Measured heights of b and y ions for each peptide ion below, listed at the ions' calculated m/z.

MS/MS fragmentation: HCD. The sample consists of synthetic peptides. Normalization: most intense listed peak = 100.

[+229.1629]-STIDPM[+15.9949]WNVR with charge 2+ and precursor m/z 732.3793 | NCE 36
<pre>
646.361, 100 (b4);
818.398, 16 (y6);
175.119, 15 (y1);
531.334, 10 (b3);
317.202, 8 (b1);
418.250, 8 (b2);
890.449, 5 (b6);
574.310, 3 (y4);
274.187, 2 (y2);
388.230, 2 (y3);
743.414, 2 (b5);
1289.640, 1 (b9)
</pre>

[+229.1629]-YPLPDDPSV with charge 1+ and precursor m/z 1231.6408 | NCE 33
<pre>
393.234, 100 (b1);
930.477, 97 (b6);
603.370, 80 (b3);
629.278, 49 (y6);
490.286, 29 (b2);
815.450, 28 (b5);
302.171, 22 (y3);
839.415, 22 (y8);
417.198, 8 (y4);
742.362, 5 (y7);
205.118, 2 (y2);
1114.562, 2 (b8)
</pre>

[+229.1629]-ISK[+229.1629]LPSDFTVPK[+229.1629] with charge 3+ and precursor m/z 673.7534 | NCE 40
<pre>
473.328, 100 (y2);
600.374, 54 (b7 2+);
394.276, 16 (b3 2+);
450.818, 15 (b4 2+);
376.276, 14 (y1);
724.432, 13 (b9 2+);
673.908, 12 (b8 2+);
343.254, 10 (b1);
820.513, 9 (y5);
1119.625, 9 (y8);
787.544, 8 (b3);
572.397, 7 (y3);
673.445, 7 (y4);
900.628, 7 (b4);
430.286, 5 (b2);
1199.740, 5 (b7);
542.860, 3 (b6 2+);
839.003, 3 (y11 2+);
237.168, 2 (y2 2+);
773.966, 2 (b10 2+);
935.540, 2 (y6);
1232.709, 2 (y9);
1346.808, 2 (b8);
1447.856, 2 (b9);
499.344, 1 (b5 2+);
1022.572, 1 (y7);
1546.925, 1 (b10)
</pre>

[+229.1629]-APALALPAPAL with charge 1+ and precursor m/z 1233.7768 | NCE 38
<pre>
653.418, 100 (b5);
582.381, 75 (b4);
301.207, 57 (b1);
469.297, 35 (b3);
300.192, 31 (y3);
766.502, 27 (b6);
398.260, 7 (b2);
468.282, 4 (y5);
371.229, 3 (y4);
203.139, 2 (y2);
934.592, 2 (b8);
863.555, 1 (b7)
</pre>

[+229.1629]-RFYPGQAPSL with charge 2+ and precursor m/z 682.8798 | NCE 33
<pre>
316.187, 100 (y3);
525.290, 54 (b7 2+);
489.772, 49 (b6 2+);
1049.573, 45 (b7);
617.333, 33 (b9 2+);
978.536, 22 (b6);
219.134, 17 (y2);
573.817, 17 (b8 2+);
387.224, 14 (y4);
696.403, 11 (b3);
669.357, 9 (y7);
386.271, 5 (b1);
850.477, 5 (b5);
425.742, 4 (b5 2+);
533.340, 3 (b2);
132.102, 2 (y1)
</pre>

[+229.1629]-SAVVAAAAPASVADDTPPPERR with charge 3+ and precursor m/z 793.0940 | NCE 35
<pre>
870.525, 100 (b8);
799.488, 87 (b7);
426.738, 80 (y7 2+);
657.413, 75 (b5);
728.450, 75 (b6);
586.376, 60 (b4);
487.308, 58 (b3);
376.214, 55 (y6 2+);
175.119, 38 (y1);
484.251, 33 (y8 2+);
388.239, 31 (b2);
852.469, 27 (y7);
751.421, 25 (y6);
327.688, 24 (y5 2+);
331.220, 22 (y2);
654.368, 22 (y5);
317.202, 16 (b1);
754.379, 16 (y14 2+);
967.496, 16 (y8);
945.987, 13 (y19 2+);
557.315, 11 (y4);
896.453, 11 (y18 2+);
1525.806, 11 (b15);
1102.081, 7 (b21 2+);
1153.560, 7 (y10);
1507.750, 7 (y14);
789.897, 5 (y15 2+);
860.934, 5 (y17 2+);
995.521, 5 (y20 2+);
1031.040, 5 (y21 2+);
1125.646, 5 (b11);
1410.779, 5 (b14);
541.765, 4 (y9 2+);
626.818, 4 (y11 2+);
670.334, 4 (y12 2+);
825.416, 4 (y16 2+);
1038.615, 4 (b10);
1082.522, 4 (y9);
166.114, 2 (y2 2+);
279.161, 2 (y4 2+);
1252.628, 2 (y11);
1339.660, 2 (y12)
</pre>

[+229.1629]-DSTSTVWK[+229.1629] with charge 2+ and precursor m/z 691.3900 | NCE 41
<pre>
376.276, 100 (y1);
562.355, 98 (y2);
721.357, 92 (b5);
820.425, 63 (b6);
345.197, 62 (b1);
620.309, 36 (b4);
533.277, 27 (b3);
661.423, 27 (y3);
432.229, 24 (b2);
1037.583, 21 (y7);
762.471, 20 (y4);
849.503, 20 (y5);
1006.504, 17 (b7);
950.551, 8 (y6)
</pre>